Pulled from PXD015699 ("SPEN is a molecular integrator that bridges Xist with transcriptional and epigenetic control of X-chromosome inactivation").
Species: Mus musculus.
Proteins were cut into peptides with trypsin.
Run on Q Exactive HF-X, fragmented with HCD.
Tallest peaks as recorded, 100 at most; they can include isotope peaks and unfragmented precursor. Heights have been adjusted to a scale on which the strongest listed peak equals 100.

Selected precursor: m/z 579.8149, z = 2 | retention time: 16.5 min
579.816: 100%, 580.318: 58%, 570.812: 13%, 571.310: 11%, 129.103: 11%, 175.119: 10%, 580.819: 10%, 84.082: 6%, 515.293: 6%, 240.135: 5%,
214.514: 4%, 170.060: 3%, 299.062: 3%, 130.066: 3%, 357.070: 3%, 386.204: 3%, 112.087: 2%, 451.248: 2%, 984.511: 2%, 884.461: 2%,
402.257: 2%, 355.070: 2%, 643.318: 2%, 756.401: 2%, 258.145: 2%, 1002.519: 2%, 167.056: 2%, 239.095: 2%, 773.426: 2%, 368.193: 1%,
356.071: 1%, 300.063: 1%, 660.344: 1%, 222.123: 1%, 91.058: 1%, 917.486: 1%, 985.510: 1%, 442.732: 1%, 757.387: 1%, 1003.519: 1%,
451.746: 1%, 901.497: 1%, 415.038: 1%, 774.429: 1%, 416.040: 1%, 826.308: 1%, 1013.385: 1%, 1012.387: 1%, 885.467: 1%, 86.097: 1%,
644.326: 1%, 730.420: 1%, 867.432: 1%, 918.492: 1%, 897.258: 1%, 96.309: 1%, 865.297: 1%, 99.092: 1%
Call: EKQLEEARR [99%]
Modifications: none | Elemental formula: C47H83N17O17 | Precursor error: -0.0 ppm | Explained intensity: 84% | Cleavages seen: 6 of 8 | Measured neutral mass: 1157.615 Da | Residues whose order the peaks leave open: A7-R8
Matched peaks:
- y1, 175.119
- y3, 402.257
- y5, 660.344
- y6, 773.426
- y7, 901.497
- y7²⁺, 451.248
- y8²⁺, 515.293
- b2, 258.145
- b3, 386.204
- b8, 984.511
- y5-NH3, 643.318
- y6-NH3, 756.401
- y7-NH3, 884.461
- y7-NH3²⁺, 442.732
- b2-H2O, 240.135
- b3-H2O, 368.193
- prec-H2O²⁺, 570.812
- prec²⁺, 579.816
- Imm-K-NH3, 84.082
- Imm-L/I, 86.097
- Imm-R-NH3, 112.087
- y7²⁺+i, 451.746
- prec-H2O²⁺+i, 571.310
- prec²⁺+i, 580.318
- prec²⁺+2i, 580.819
- y5-NH3+i, 644.326
- y6+i, 774.429
- y7-NH3+i, 885.467
- b8+i, 985.510